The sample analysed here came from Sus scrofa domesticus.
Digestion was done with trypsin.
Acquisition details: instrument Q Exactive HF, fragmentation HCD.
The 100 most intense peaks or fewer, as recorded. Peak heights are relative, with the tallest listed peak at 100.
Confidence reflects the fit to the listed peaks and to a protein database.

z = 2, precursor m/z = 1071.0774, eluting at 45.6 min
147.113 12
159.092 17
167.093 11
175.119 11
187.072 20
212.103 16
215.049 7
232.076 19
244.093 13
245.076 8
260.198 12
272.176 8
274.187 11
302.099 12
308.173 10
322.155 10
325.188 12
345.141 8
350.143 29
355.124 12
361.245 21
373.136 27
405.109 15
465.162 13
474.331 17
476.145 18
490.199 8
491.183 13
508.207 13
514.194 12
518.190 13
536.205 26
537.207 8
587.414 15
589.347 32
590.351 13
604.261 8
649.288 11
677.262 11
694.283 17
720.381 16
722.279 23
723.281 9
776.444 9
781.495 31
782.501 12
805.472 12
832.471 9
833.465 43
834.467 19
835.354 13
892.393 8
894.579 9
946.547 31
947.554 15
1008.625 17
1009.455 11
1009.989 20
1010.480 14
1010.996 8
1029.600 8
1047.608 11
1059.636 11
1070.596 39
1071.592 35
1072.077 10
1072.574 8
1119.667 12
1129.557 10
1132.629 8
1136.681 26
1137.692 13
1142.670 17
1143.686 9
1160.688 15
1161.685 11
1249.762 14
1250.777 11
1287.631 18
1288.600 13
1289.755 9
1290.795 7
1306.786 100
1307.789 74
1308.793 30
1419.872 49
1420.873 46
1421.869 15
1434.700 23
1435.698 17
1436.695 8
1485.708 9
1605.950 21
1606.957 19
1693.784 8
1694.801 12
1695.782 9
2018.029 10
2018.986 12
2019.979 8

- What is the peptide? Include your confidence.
  ADGEYWLGLQNLH[+57.0215]LLTLK (0.90)

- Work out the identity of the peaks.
  * 147.11 = y(1)
* 159.09 = imm(W)
* 187.07 = b(2)
* 244.09 = b(3)
* 260.20 = y(2)
* 302.10 = int DGE
* 308.17 = int LH[+57.0215]
* 345.14 = a(4)
* 355.12 = b(4)-H2O
* 361.25 = y(3)
* 373.14 = b(4)
* 465.16 = int DGEY
* 474.33 = y(4)
* 508.21 = a(5)
* 518.19 = b(5)-H2O
* 536.21 = b(5)
* 537.21 = b(5) 13C
* 587.41 = y(5)
* 694.28 = a(6)
* 722.28 = b(6)
* 723.28 = b(6) 13C
* 781.50 = y(6)
* 782.50 = y(6) 13C
* 892.39 = b(8)
* 894.58 = y(7)
* 1008.63 = y(8)
* 1136.68 = y(9)
* 1137.69 = y(9) 13C
* 1249.76 = y(10)
* 1289.76 = y(11)-NH3
* 1306.79 = y(11)
* 1307.79 = y(11) 13C
* 1308.79 = y(11) 13C2
* 1419.87 = y(12)
* 1420.87 = y(12) 13C
* 1421.87 = y(12) 13C2
* 1605.95 = y(13)
* 1606.96 = y(13) 13C